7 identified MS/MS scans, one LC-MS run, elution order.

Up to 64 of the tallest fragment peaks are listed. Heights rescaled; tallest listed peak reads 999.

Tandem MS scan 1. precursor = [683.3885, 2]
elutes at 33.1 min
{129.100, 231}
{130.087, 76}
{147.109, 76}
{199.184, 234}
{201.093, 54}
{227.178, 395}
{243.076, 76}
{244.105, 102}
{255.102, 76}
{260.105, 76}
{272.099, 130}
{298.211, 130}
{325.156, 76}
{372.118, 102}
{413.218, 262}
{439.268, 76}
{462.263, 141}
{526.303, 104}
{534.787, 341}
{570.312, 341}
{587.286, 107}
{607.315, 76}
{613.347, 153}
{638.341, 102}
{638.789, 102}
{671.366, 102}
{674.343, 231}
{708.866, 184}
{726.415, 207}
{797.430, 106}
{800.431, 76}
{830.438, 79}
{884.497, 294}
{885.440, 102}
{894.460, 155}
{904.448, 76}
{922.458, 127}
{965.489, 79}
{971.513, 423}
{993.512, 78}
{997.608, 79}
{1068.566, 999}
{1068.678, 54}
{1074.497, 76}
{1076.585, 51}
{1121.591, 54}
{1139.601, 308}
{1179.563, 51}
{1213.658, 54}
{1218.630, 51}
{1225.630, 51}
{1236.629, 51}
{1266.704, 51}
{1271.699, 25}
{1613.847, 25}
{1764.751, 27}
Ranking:
- LLAPSSALSIHEK - confident
Calculated mass: 1364.7664 Da | Error: -2.9 ppm
Peak annotations:
y1-NH3 130.09
a2 199.18
b2 227.18
b3 298.21
y3 413.22
y4 526.30
y10^2 534.79
y11^2 570.31
y6 726.42
y8 884.50
y9 971.51
y10 1068.57
y11-H2O 1121.59
y11 1139.60

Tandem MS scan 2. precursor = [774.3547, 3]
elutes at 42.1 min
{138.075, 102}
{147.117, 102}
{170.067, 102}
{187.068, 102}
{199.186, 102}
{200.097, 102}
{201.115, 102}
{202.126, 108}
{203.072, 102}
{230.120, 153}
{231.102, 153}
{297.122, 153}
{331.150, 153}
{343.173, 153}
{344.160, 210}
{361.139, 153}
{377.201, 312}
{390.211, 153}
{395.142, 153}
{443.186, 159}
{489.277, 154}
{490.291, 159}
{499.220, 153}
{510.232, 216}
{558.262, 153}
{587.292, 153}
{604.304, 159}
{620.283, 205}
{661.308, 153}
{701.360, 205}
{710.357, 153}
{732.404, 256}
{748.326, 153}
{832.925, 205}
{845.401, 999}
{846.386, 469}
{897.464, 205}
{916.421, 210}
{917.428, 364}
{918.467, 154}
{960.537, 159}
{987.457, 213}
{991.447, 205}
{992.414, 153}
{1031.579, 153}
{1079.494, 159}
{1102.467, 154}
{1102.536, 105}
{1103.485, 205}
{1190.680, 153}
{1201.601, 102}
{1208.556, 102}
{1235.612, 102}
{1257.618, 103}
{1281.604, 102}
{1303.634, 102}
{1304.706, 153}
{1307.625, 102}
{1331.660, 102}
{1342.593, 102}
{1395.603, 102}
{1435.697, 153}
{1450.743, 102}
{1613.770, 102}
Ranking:
- AQMSSSSVNVEVDAAPQQDMAR - probable
Calculated mass: 2320.0424 Da | Error: -0.0 ppm
Peak annotations:
b3 331.15
y3 377.20
y5 620.28
y6 748.33
y7 845.40
y8 916.42
y9 987.46
b10 991.45
b11-H2O 1102.47
b11-NH3 1103.49

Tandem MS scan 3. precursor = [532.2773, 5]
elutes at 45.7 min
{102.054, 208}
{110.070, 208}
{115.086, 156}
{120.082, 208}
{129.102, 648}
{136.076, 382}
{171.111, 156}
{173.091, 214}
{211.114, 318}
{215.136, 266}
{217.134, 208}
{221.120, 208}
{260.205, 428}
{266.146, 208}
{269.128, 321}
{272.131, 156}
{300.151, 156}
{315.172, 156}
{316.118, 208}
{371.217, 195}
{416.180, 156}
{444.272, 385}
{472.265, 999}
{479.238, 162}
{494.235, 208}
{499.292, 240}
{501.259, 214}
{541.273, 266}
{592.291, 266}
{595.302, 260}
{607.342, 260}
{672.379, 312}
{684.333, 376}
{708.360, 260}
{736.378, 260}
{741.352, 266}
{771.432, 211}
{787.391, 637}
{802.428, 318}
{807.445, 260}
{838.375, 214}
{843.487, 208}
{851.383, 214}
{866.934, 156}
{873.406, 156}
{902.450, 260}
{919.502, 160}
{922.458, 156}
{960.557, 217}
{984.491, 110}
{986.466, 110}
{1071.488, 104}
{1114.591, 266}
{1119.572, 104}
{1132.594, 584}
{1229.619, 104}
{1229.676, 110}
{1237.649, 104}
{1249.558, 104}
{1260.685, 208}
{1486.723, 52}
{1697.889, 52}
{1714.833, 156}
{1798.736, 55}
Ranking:
- ARPFPDGLAEDIDKGDVTSRQELK - probable
Calculated mass: 2656.3457 Da | Error: +1.7 ppm
Peak annotations:
imm E 102.05
imm F 120.08
y1-H2O 129.10
a4 444.27
b4 472.27
y4-H2O 499.29
y13-NH3^2 736.38
y14^2 802.43
y15^2 866.93
y16^2 902.45
y8 960.56
y10-H2O 1114.59
y10 1132.59
y11 1260.69
y15-H2O 1714.83

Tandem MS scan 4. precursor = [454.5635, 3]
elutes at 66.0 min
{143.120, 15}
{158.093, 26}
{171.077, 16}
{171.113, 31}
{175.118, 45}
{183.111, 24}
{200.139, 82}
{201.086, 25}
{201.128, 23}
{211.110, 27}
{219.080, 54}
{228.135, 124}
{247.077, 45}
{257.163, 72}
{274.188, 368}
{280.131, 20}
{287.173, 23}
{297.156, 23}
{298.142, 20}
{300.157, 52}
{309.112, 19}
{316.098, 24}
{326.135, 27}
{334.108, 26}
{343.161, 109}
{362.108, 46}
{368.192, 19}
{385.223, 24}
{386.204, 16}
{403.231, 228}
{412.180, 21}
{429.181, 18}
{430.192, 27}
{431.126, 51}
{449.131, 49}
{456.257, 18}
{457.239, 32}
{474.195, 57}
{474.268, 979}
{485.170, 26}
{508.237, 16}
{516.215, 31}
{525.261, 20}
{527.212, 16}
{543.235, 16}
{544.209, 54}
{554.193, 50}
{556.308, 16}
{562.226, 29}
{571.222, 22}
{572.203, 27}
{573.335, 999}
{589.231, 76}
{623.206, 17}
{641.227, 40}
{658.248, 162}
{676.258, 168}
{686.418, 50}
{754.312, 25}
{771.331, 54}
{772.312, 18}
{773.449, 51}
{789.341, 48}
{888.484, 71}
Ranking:
- NLDMDSIVAEVR - confident
Calculated mass: 1360.6657 Da | Error: +2.2 ppm
Peak annotations:
int(VA-CO) 143.12
y1-NH3 158.09
int(VA) 171.11
y1 175.12
a2 200.14
int(AE) 201.09
b2-NH3 211.11
int(DM-CO) 219.08
b2 228.14
int(DM) 247.08
y2-NH3 257.16
y2 274.19
y5^2 287.17
int(VAE) 300.16
int(MDS-H2O) 316.10
b3-NH3 326.14
int(MDS) 334.11
b3 343.16
y3-H2O 385.22
y3-NH3 386.20
y3 403.23
int(DMDS) 449.13
y4-H2O 456.26
y4-NH3 457.24
b4 474.20
y4 474.27
y5-NH3 556.31
b5-H2O 571.22
b5-NH3 572.20
y5 573.34
b5 589.23
b6-H2O 658.25
b6 676.26
y6 686.42
b7-H2O 771.33
b7-NH3 772.31
y7 773.45
b7 789.34
y8 888.48

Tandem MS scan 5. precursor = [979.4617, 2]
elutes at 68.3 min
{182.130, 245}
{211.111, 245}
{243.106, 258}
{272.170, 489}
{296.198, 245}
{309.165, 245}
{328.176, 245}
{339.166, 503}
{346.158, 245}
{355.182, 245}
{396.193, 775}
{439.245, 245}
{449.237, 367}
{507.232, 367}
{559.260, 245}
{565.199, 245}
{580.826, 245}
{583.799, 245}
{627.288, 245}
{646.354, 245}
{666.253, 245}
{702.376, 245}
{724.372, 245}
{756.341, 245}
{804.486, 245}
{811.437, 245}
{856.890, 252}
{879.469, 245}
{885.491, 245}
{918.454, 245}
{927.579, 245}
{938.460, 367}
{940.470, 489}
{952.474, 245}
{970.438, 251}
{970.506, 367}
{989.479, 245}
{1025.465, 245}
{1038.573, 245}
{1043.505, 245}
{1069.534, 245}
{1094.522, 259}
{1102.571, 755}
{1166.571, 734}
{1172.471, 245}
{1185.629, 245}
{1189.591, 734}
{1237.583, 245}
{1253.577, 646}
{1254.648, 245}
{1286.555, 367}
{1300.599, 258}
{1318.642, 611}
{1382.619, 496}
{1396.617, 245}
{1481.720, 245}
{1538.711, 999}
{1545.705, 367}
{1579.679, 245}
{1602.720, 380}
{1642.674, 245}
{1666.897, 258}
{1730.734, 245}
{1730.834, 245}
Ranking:
- QVQGYESPEFM(ox)NLFPR - confident
Calculated mass: 1956.9040 Da | Error: +2.5 ppm
Peak annotations:
b2-NH3 211.11
y2 272.17
b3-NH3 339.17
b4-NH3 396.19
b5-NH3 559.26
y5 646.35
y14-H2O^2 856.89
y7 940.47
parent-H2O^2 970.44
y8 1069.53
y9-CH4SO 1102.57
y9 1166.57
y10-CH4SO 1189.59
y10 1253.58
y11-CH4SO 1318.64
y11 1382.62
y12 1545.71
y13 1602.72

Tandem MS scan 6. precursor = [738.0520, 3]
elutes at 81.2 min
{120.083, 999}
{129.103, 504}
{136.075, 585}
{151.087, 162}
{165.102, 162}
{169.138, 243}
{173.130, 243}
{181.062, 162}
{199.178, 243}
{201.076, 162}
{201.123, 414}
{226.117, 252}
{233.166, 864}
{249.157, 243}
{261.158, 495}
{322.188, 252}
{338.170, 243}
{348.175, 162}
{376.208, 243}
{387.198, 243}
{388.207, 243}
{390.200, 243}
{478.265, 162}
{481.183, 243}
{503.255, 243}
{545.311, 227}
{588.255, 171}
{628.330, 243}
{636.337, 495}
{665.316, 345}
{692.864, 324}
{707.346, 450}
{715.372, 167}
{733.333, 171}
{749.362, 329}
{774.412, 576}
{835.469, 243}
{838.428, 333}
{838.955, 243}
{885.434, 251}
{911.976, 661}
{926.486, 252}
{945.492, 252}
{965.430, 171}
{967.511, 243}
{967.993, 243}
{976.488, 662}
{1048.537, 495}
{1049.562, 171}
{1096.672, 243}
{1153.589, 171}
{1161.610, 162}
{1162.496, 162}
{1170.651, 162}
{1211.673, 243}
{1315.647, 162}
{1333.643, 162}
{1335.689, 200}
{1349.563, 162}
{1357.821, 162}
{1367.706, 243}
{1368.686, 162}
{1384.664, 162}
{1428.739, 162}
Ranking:
- FLEFQYLTGGLVEPETGRR - probable
Calculated mass: 2211.1324 Da | Error: +0.8 ppm
Peak annotations:
imm F 120.08
imm Y 136.08
a2 233.17
b2 261.16
b3 390.20
y12^2 636.34
b5 665.32
y13^2 692.86
y6 715.37
y14^2 774.41
y15^2 838.43
y16^2 911.98
y8-NH3 926.49
y17-H2O^2 967.51
y17-NH3^2 967.99
y17^2 976.49
y11-NH3 1153.59
y13-NH3 1367.71
b12 1368.69

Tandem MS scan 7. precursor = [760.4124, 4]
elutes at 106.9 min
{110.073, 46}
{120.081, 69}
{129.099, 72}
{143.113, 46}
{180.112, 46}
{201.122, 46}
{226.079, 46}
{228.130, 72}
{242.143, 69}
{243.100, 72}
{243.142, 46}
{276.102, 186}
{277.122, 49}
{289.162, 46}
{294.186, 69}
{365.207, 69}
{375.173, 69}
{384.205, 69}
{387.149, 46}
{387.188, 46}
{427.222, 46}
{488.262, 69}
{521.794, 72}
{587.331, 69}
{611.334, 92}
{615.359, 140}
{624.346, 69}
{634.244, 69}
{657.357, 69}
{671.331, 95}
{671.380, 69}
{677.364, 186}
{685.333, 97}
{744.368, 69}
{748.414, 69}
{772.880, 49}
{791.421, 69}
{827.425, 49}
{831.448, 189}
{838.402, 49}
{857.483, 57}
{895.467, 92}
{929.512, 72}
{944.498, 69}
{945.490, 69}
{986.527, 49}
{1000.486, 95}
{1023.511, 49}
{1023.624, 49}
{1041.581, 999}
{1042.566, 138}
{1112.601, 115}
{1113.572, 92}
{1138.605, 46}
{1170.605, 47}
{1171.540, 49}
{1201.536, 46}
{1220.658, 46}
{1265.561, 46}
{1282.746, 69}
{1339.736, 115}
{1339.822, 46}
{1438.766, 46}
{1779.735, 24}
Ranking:
- VIM(ox)GAVGDAVSKIDDLVGGLAPLSELHAFK - probable
Calculated mass: 3037.6158 Da | Error: +1.5 ppm
Peak annotations:
imm H 110.07
imm F 120.08
int(M(ox)GA) 276.10
y2 294.19
int(M(ox)GAV) 375.17
int(PLSE) 427.22
b5 488.26
b6 587.33
y5 615.36
int(PLSELH) 677.36
b15^2 744.37
y7 831.45
y9 1041.58
y10 1112.60
y12 1282.75
y13 1339.74

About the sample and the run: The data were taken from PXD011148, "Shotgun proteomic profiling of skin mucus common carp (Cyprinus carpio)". Sample organism: Cyprinus carpio. The sample: material: skin mucus; treatment: Ichthyophthirius multifiliis exposure by cohabitation; time: 1 day post-exposure; group: exposed 1 day. The digestion used trypsin. The instrument was TripleTOF 5600.